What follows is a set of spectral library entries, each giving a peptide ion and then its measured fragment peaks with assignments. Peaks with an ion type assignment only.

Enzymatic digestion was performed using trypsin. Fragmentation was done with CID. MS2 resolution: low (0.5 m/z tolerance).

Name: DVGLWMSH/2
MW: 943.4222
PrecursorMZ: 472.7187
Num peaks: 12
187.03 46 a2
215.10 36 b2
272.08 14 b3
374.09 20 y3
385.14 45 b4
386.10 6 b4 iso1
463.87 32 parent-18^2+
560.13 57 y4
561.08 26 y4 iso1
571.21 10 b5
730.23 100 y6
731.19 45 y6 iso1
Confidence: 95%

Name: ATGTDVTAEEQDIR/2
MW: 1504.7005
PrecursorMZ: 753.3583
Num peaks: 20
288.12 33 y2
527.20 47 b6-18
528.20 19 b6-18 iso1
531.25 23 y4
545.16 29 b6
628.19 21 b7-18
646.23 23 b7
660.20 32 y5
661.16 18 y5 iso1
699.27 31 b8-18
717.40 65 b8
718.29 26 b8 iso1
744.49 84 parent-18^2+
789.22 54 y6
790.20 28 y6 iso1
860.23 48 y7
861.17 27 y7 iso1
961.39 100 y8
962.34 63 y8 iso1
1060.51 25 y9
Confidence: 99%